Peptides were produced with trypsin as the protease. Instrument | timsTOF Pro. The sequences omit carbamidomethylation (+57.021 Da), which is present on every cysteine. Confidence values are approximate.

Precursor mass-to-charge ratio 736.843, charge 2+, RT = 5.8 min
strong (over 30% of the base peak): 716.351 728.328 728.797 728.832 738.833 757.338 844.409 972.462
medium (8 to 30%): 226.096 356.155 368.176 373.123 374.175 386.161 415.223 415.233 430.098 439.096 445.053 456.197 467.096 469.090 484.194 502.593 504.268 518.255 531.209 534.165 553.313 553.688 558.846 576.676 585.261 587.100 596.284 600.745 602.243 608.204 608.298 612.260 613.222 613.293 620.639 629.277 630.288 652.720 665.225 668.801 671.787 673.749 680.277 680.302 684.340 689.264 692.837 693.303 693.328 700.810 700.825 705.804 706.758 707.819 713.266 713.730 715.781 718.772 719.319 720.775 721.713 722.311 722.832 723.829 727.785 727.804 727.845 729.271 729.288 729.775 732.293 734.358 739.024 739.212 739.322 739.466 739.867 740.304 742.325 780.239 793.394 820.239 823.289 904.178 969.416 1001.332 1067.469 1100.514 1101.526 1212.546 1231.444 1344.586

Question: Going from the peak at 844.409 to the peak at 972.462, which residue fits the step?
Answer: Peak-to-peak difference 128.053; matches glutamine (Q), residue mass 128.059.

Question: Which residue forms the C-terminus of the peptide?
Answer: R = arginine.

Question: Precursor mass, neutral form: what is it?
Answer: 1471.671 Da, the result of (m/z minus 1.00728) times 2.

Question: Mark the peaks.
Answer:
716.351  y6
844.409  y7
728.832  prec-NH3^2+ isotope
757.338  b6
728.328  prec-NH3^2+
972.462  y8
739.322  b6-H2O
969.416  b8
504.268  y4
727.845  prec-H2O^2+
612.260  b5-NH3
740.304  b6-NH3
585.261  b10^2+
1212.546  y10-NH3
1344.586  y11
629.277  b5
386.161  internal EQQ
484.194  b4-NH3
1100.514  y9

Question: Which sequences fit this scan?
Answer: {"KDEQQQPDLSER": "secure, 99%"}

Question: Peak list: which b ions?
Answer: b5, b6, b8 and b10.

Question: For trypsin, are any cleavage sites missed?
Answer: The number of missed sites is 1: after K1.